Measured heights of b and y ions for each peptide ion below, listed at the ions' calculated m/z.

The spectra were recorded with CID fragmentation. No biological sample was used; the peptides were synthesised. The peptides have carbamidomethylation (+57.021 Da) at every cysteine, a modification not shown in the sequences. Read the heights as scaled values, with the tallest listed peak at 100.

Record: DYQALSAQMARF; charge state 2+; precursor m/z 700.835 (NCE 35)
322.187:12.0 <y2>
393.224:6.0 <y3>
407.156:3.0 <b3>
478.193:7.0 <b4>
524.265:8.0 <y4>
561.790:10.0 <y10^2+>
591.277:15.0 <b5>
618.296:100.0 <b11^2+>
643.322:1.0 <y11^2+>
652.324:8.0 <y5>
678.309:12.0 <b6>
723.361:8.0 <y6>
749.346:3.0 <b7>
810.393:21.0 <y7>
877.405:8.0 <b8>
923.477:6.0 <y8>
994.514:5.0 <y9>
1008.445:5.0 <b9>
1079.483:13.0 <b10>
1122.572:2.0 <y10>
1235.584:2.0 <b11>

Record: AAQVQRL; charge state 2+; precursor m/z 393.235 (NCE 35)
132.102:4.0 <y1>
143.081:11.0 <b2>
271.140:29.0 <b3>
288.203:23.0 <y2>
322.198:100.0 <y5^2+>
327.688:42.0 <b6^2+>
357.716:11.0 <y6^2+>
370.208:38.0 <b4>
416.262:50.0 <y3>
498.267:9.0 <b5>
515.330:72.0 <y4>
643.389:26.0 <y5>
654.368:10.0 <b6>

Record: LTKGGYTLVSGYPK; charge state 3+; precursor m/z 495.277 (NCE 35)
215.139:4.0 <b2>
244.166:5.0 <y2>
276.145:5.0 <y5^2+>
310.674:1.0 <b6^2+>
325.679:25.0 <y6^2+>
343.234:12.0 <b3>
361.198:8.0 <b7^2+>
382.221:9.0 <y7^2+>
400.255:8.0 <b4>
407.229:5.0 <y3>
417.740:31.0 <b8^2+>
432.745:6.0 <y8^2+>
457.277:4.0 <b5>
464.250:42.0 <y4>
467.274:56.0 <b9^2+>
510.790:30.0 <b10^2+>
514.277:2.0 <y9^2+>
539.301:3.0 <b11^2+>
542.787:3.0 <y10^2+>
551.282:100.0 <y5>
571.298:7.0 <y11^2+>
620.340:16.0 <b6>
635.346:6.0 <y12^2+>
650.351:61.0 <y6>
669.359:12.0 <b13^2+>
685.869:6.0 <y13^2+>
721.388:19.0 <b7>
763.435:6.0 <y7>
834.472:33.0 <b8>
933.540:2.0 <b9>